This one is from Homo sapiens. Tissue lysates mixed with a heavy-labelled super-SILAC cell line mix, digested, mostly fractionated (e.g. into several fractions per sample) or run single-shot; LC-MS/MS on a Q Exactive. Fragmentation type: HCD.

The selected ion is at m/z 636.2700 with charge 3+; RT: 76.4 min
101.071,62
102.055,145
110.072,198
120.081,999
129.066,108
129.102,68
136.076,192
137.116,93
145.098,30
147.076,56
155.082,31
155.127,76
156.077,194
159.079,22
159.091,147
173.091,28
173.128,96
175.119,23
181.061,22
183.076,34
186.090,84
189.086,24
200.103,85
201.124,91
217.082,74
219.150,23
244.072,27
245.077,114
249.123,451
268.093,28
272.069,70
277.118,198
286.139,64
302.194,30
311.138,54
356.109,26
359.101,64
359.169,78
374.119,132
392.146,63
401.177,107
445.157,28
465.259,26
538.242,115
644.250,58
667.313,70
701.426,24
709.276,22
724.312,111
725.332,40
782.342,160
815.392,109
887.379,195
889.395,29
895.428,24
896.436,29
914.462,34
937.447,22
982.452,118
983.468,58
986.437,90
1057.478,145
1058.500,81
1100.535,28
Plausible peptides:
1. FEDEEAQAVYWHSSAH picked at isotope +1 | 0.85
2. FEDEEAQ[+0.9840]AVYWHSSAH | 0.05
The 1 Da shift has two readings: isotope or deamidation.
Cleavages seen: 9 of 15; Protein's organism: Homo sapiens; Precursor neutral mass: 1905.788 Da (M+1 peak)
Fragment ions (first sequence): y1+ at 156.08 | y4+ at 401.18 | y5+ at 538.24 | y6+ at 724.31 | y7+ at 887.38 | y8+ at 986.44 | y9+ at 1057.48 | b2+ at 277.12 | b3+ at 392.15 | a2+ at 249.12 | internal AQ at 200.10 | internal ED-CO at 217.08 | internal ED at 245.08 | internal EDE-H2O at 356.11 | internal EDE at 374.12 | internal DEEA at 445.16 | imm Q at 101.07 | imm E at 102.06 | imm H at 110.07 | imm F at 120.08 | imm Y at 136.08 | imm W at 159.09